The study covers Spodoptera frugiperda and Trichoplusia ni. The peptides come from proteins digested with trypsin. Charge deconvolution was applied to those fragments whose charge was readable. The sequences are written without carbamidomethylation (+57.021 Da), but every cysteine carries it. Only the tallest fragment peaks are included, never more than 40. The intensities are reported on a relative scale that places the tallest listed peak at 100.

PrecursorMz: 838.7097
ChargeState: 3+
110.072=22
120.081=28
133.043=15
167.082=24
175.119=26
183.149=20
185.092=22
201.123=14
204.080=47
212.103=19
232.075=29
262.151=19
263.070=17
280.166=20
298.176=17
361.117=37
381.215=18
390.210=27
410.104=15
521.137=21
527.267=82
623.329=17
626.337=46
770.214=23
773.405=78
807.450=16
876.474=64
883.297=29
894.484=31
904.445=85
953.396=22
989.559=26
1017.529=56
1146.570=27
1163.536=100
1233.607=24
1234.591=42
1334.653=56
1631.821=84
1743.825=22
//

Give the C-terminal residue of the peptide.
It is arginine (R).

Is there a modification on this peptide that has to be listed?
Yes, the peptide is modified: oxidation on M4 and oxidation on M5.

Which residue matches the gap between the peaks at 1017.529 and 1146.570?
Here the gap is 129.041, a match for glutamate (E) with its residue mass of 129.043.

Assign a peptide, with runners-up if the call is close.
CAEM[Oxidation]M[Oxidation]DLPSLTSELMFVHQSR [very high, 99%]

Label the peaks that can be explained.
{"immonium H": 110.072, "immonium F": 120.081, "a1": 133.043, "internal-PS-H2O": 167.082, "y1": 175.119, "internal-PS": 185.092, "internal-SL": 201.123, "a2": 204.080, "b2": 232.075, "y2": 262.151, "internal-M[Oxidation]D": 263.070, "internal-LPS-H2O": 280.166, "internal-LPS": 298.176, "b3": 361.117, "y3": 390.210, "internal-M[Oxidation]M[Oxidation]D": 410.104, "y4": 527.267, "y5": 626.337, "b6": 770.214, "y6": 773.405, "b7": 883.297, "y7": 904.445, "y8": 1017.529, "y9": 1146.570, "y10": 1233.607, "y11": 1334.653, "y14": 1631.821}

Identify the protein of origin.
Peroxisomal membrane protein PEX14 (LOC118269224, A0A2H1VVV1, Spodoptera frugiperda), residues 59 to 79.

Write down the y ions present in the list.
y1, y2, y3, y4, y5, y6, y7, y8, y9, y10, y11 and y14.